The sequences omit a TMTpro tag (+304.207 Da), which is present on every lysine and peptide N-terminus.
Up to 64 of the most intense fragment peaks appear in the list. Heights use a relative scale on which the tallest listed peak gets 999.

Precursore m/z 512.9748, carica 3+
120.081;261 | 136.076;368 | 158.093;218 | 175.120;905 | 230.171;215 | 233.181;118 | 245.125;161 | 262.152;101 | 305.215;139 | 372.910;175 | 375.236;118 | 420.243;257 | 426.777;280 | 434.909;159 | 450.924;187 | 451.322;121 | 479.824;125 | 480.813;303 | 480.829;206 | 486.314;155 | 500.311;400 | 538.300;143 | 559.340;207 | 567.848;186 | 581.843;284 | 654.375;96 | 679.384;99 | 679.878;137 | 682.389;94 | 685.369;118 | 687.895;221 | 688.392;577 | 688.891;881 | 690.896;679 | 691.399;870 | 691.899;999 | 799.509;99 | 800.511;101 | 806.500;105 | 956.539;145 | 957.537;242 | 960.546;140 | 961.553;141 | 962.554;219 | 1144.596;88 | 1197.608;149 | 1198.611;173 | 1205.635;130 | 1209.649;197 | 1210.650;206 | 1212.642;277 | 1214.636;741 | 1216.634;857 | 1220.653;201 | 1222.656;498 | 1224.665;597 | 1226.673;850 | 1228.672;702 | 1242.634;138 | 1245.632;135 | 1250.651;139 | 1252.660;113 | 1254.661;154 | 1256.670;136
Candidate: DKFYLSR
Reliability: 0.50
Close rivals: DKFYISR, 0.50
These differ only by I and L, which have the same mass.
Annotation for the leading candidate:
120.081;261 <imm(F)> | 136.076;368 <imm(Y)> | 158.093;218 <y1-NH3> | 175.120;905 <y1> | 230.171;215 <unknown> | 233.181;118 <unknown> | 245.125;161 <y2-NH3> | 262.152;101 <y2> | 305.215;139 <intact tag> | 372.910;175 <unknown> | 375.236;118 <y3> | 420.243;257 <b1> | 426.777;280 <b2 2+> | 434.909;159 <unknown> | 450.924;187 <unknown> | 451.322;121 <unknown> | 479.824;125 <unknown> | 480.813;303 <unknown> | 480.829;206 <unknown> | 486.314;155 <unknown> | 500.311;400 <b3 2+> | 538.300;143 <y4> | 559.340;207 <y6 2+> | 567.848;186 <unknown> | 581.843;284 <b4 2+> | 654.375;96 <unknown> | 679.384;99 <unknown> | 679.878;137 <unknown> | 682.389;94 <unknown> | 685.369;118 <y5> | 687.895;221 <unknown> | 688.392;577 <unknown> | 688.891;881 <unknown> | 690.896;679 <unknown> | 691.399;870 <unknown> | 691.899;999 <unknown> | 799.509;99 <unknown> | 800.511;101 <unknown> | 806.500;105 <unknown> | 956.539;145 <unknown> | 957.537;242 <unknown> | 960.546;140 <unknown> | 961.553;141 <unknown> | 962.554;219 <unknown> | 1144.596;88 <unknown> | 1197.608;149 <unknown> | 1198.611;173 <unknown> | 1205.635;130 <unknown> | 1209.649;197 <unknown> | 1210.650;206 <unknown> | 1212.642;277 <unknown> | 1214.636;741 <unknown> | 1216.634;857 <unknown> | 1220.653;201 <unknown> | 1222.656;498 <unknown> | 1224.665;597 <unknown> | 1226.673;850 <unknown> | 1228.672;702 <unknown> | 1242.634;138 <unknown> | 1245.632;135 <unknown> | 1250.651;139 <unknown> | 1252.660;113 <unknown> | 1254.661;154 <unknown> | 1256.670;136 <unknown>

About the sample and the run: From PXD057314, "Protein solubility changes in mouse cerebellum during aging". The analysed material came from Mus musculus. The sample: run type: fraction series; material: cerebellum; fraction: 20. Proteolysis: trypsin. How were the spectra acquired? On Orbitrap Exploris 480, using HCD.